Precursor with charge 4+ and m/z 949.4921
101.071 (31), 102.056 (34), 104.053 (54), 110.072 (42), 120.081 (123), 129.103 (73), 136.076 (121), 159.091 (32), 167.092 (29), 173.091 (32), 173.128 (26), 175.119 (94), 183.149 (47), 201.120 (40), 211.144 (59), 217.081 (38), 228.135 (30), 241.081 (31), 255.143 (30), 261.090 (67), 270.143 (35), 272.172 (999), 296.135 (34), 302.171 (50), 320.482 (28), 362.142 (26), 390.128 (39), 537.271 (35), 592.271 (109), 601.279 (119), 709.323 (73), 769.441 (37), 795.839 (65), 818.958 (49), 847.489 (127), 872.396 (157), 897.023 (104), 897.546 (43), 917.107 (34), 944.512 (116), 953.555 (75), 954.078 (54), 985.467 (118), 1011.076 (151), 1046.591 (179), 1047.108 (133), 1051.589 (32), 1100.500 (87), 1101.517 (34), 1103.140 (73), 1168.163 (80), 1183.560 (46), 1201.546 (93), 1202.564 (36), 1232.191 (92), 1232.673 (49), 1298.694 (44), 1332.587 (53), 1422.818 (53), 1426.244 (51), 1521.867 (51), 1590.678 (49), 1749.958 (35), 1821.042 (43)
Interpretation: H[Carbamidomethyl]TIQGDYIDTMEEIADLVGVRPNILPLVFTDPR, weak or [Carbamidomethyl]-HTIQGDYIDTMEEIADLVGVRPNILPLVFTDPR, very weak
Positional isomers that this scan does not fully resolve.
Observed mass: 3793.939 Da
Matched peaks (best match): {"y1": 175.119, "y2": 272.172, "y8": 944.512, "y13^2": 769.441, "y15^2": 847.489, "y16^2": 897.023, "y17^2": 953.555, "y18^2": 1011.076, "y19^2": 1046.591, "y20^2": 1103.140, "y22^2": 1232.191, "b2": 296.135, "b4": 537.271, "b6": 709.323, "b7": 872.396, "b8": 985.467, "b9": 1100.500, "b10": 1201.546, "b10^2": 601.279, "b11": 1332.587, "b13": 1590.678, "b13^2": 795.839, "b25^2": 1426.244, "y2-17": 255.143, "b10-18": 1183.560, "b10-18^2": 592.271, "a1": 167.092, "int LP-28": 183.149, "int LP": 211.144, "int DT": 217.081, "int NI": 228.135, "int ME": 261.090, "imm. Q": 101.071, "imm. E": 102.056, "imm. M": 104.053, "imm. H": 110.072, "imm. F": 120.081, "imm. Y": 136.076}

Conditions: Sample origin: Mus musculus. Proteolysis: trypsin.